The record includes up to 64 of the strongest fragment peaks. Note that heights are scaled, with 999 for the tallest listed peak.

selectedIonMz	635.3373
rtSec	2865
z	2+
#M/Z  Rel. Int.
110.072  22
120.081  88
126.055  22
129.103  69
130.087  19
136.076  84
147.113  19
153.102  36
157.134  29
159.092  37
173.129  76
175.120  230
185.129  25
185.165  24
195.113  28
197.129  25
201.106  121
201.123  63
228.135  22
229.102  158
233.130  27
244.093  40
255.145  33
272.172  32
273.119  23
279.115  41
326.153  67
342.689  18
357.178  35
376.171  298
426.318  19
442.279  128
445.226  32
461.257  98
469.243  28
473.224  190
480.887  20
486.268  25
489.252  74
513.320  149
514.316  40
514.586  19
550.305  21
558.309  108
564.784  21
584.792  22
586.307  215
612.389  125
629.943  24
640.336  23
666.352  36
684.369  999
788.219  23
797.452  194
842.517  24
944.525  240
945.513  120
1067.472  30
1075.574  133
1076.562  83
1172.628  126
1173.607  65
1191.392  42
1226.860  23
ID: PPMFIPTPVDR (99%)
Modified residues: none
Elemental formula: C59H92N14O15S
Error: +1.0 ppm
Matched intensity: 66%
Cleavages seen: 7 of 10
Species: Homo sapiens
Measured neutral mass: 1268.660 Da
Residues the ladder does not order: P6-T7, P8-D10
Identified fragments: 120.08 imm F | 175.12 y1 | 195.11 b2 | 197.13 internal PV | 201.11 internal PM-28 | 229.10 internal PM | 273.12 y2-17 | 279.12 internal MF | 326.15 b3 | 342.69 y6^2+ | 376.17 internal PMF | 445.23 a4 | 469.24 y4-17 | 473.22 b4 | 486.27 y4 | 489.25 internal PMFI | 558.31 a5 | 586.31 b5 | 666.35 y6-18 | 684.37 y6 | 797.45 y7 | 944.53 y8 | 1075.57 y9 | 1172.63 y10

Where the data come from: The sample derives from Homo sapiens. Fragmentation | HCD.